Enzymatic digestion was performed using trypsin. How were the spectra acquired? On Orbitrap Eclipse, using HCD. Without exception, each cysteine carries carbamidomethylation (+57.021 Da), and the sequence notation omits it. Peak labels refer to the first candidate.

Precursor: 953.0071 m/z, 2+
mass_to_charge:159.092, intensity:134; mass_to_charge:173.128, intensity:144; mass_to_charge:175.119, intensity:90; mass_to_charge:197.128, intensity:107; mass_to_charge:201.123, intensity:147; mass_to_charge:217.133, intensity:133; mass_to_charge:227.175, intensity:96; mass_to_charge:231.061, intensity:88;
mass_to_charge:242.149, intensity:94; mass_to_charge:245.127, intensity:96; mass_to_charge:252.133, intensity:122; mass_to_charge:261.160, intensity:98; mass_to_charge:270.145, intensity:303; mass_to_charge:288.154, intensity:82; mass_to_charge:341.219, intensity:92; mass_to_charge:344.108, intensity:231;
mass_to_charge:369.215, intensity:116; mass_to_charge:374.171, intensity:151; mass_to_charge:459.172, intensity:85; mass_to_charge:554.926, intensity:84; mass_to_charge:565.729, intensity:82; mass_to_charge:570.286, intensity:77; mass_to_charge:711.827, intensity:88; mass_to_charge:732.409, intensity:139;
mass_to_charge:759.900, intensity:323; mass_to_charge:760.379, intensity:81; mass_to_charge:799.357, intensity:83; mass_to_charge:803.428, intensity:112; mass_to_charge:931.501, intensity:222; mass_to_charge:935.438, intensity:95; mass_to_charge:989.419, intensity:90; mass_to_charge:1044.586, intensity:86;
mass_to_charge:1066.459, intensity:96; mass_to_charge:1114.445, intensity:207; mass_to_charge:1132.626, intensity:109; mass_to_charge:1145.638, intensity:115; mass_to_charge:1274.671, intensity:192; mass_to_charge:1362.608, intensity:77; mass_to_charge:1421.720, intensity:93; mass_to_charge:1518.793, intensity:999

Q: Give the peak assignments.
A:
ion	m/z
y1+ +R	175.119
y6+	732.409
y8+ +QA	931.501
y9+ +I	1044.586
y10+ +T	1145.638
y11+ +E	1274.671
y12+ +F	1421.720
y13+ +P	1518.793
y13++	759.900
b2+ +LS	201.123
b3+ +S	288.154
b7+	760.379
b3-H2O+	270.145
b4-H2O+	369.215
a2+	173.128
int. VP	197.128
int. PF-CO	217.133
int. IQ	242.149
int. PF	245.127
int. PFE	374.171

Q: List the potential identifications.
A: LSSVPFETIQALDVVMR
Conf.: 0.99

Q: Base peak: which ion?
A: At m/z 1518.793: y13+, corresponding to the last 13 residues (PFETIQALDVVMR), charge 1+.

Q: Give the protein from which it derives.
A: Protein argonaute-2 (Ago2, A0A9J7GUR3), residues 153 to 169; number of other genes with the same peptide: 1.

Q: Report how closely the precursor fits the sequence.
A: The m/z should be 953.0111 in theory, so the error is -4.2 ppm.